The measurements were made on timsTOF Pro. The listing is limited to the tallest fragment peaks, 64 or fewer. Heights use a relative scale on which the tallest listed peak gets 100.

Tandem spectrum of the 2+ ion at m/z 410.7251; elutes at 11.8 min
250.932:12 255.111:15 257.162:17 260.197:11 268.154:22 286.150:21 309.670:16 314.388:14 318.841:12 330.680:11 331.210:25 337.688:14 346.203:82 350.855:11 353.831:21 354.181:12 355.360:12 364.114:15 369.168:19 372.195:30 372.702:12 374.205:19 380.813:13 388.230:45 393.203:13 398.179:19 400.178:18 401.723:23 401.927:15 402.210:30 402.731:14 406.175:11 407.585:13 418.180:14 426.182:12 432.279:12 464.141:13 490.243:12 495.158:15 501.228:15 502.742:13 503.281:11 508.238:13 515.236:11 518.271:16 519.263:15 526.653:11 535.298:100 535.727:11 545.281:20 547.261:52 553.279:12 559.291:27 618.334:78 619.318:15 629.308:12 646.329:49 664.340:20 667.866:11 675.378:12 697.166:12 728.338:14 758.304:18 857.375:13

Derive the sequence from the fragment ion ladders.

Precursor m/z 410.7251, charge 2+, neutral mass 819.436 Da.

Reading the y ions from the C-terminus, with water plus a proton (19.018) as the start:
y ion 331.210: +312.192 = a gap consistent with R + R
y ion 388.230: +57.020 = G
y ion 535.298: +147.068 = F
Step from the last y ion to MH+: 285.14 = a gap that could be E + R, or V + W

Series: b; read from: N-terminus; start: a proton (1.007):
b2 286.150: +285.143 = a gap that could be E + R, or V + W
b4 490.243: +204.093 = a gap that could be F + G
b5 547.261: +57.018 = G
b6 646.329: +99.068 = V
Delta (MH+ - H2O - last b): 156.10 = R

Combined: {285.143}FGGVR. These steps give only the mass of each gap.

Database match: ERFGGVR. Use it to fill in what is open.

- ER: calculated 285.144, observed 285.143
The peptide's calculated mass is 819.435 Da.

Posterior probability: 99%
Peaks accounted for:
m/z 257.162: y2-NH3
m/z 268.154: y5++
m/z 286.150: b2
m/z 331.210: y3
m/z 337.688: y6-NH3++
m/z 346.203: y6++
m/z 388.230: y4
m/z 401.723: p-H2O++
m/z 402.210: p-NH3++
m/z 490.243: b4
m/z 518.271: y5-NH3
m/z 519.263: a5
m/z 535.298: y5
m/z 547.261: b5
m/z 618.334: a6
m/z 629.308: b6-NH3
m/z 646.329: b6